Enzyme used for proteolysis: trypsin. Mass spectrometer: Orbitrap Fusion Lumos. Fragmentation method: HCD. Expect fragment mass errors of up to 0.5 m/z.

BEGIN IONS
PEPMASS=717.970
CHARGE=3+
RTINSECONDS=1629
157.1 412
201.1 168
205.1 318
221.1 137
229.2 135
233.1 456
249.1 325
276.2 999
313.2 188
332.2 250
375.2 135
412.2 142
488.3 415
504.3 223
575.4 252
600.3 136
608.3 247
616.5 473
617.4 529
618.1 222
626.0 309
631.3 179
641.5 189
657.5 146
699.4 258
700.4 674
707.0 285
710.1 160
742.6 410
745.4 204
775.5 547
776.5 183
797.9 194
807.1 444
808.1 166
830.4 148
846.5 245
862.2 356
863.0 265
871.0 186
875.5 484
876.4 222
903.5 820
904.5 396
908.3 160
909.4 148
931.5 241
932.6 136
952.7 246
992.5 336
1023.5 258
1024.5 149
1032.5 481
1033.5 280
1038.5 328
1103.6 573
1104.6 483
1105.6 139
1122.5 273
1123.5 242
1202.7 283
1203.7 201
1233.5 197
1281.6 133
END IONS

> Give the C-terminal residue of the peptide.
The residue is arginine (R).

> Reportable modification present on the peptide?
Yep: oxidation on M1.

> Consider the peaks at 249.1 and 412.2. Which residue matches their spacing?
The gap amounts to 163.1; the matching residue is tyrosine (Y) at residue mass 163.1.

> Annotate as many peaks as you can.
y2 +TR 276.2, y4 +PD 488.3, y5 +K 616.5, y8 +GSD 875.5, y9 +Y 1038.5, y11 +DQ 1281.6, y11++ 641.5, y12++ +M 707.0, y13++ +A 742.6, y14++ +E 807.1, y15++ +Q 871.0, y16++ +Y 952.7, b2 +M[Oxidation]T 249.1, b3 +Y 412.2, y1-H2O 157.1, y14-H2O++ 797.9, a2 221.1, y8 M+1 876.4

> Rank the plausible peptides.
M[Oxidation]TYQEAMDQYGSDKPDTR 0.98